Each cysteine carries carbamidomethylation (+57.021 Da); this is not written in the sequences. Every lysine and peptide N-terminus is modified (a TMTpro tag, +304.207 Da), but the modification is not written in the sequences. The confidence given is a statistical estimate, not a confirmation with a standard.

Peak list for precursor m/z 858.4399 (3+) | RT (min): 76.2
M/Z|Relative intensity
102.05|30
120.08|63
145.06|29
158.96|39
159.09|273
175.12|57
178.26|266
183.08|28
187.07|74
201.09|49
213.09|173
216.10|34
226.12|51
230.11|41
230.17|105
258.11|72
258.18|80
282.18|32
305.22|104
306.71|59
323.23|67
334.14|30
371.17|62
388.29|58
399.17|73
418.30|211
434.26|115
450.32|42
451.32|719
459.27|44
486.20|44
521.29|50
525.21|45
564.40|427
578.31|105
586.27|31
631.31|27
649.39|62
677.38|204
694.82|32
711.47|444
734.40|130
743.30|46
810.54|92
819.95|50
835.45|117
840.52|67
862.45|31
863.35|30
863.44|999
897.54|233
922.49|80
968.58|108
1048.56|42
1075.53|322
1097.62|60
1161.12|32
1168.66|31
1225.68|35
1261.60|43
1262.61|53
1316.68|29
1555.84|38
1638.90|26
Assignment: ESGVGEPDWSGAEAGEFLK (confidence 0.99)
Mods: only the fixed ones
Theoretical neutral mass: 2572.2942 Da
Share of listed intensity explained: 75%
Bond coverage: 17 of 18
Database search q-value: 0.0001
Protein match: 182 kDa tankyrase-1-binding protein (Tnks1bp1, P58871)
Organism: Mus musculus
Observed mass: 2572.298 Da
Stretches of unproven order: P7-D8
Peak identities: 863.44 b6, 451.32 y1, 711.47 y3, 564.40 y2, 1075.53 b8, 159.09 Imm-W, 897.54 y5, 677.38 b4, 213.09 internal-PD, 734.40 b5, 835.45 a6, 434.26 b1, 968.58 y6, 578.31 b3, 305.22 tag ion, 187.07 internal-GE, 399.17 internal-PDW, 258.11 internal-GAE, 840.52 y4, 120.08 Imm-F, 649.39 a4, 1097.62 y7, 1262.61 b9 13C, 521.29 b2, 201.09 internal-AE, 486.20 internal-PDWS, 1261.60 b9, 1225.68 y9, 216.10 internal-SGA, 1168.66 y8, 102.05 Imm-E, 334.14 internal-GEF, 145.06 internal-SG, 183.08 internal-AE-H2O

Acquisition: The sample material stems from Mus musculus. The sample: material: heart. For digestion, trypsin was used. Fragment spectra were generated by HCD and measured on Orbitrap Fusion Lumos.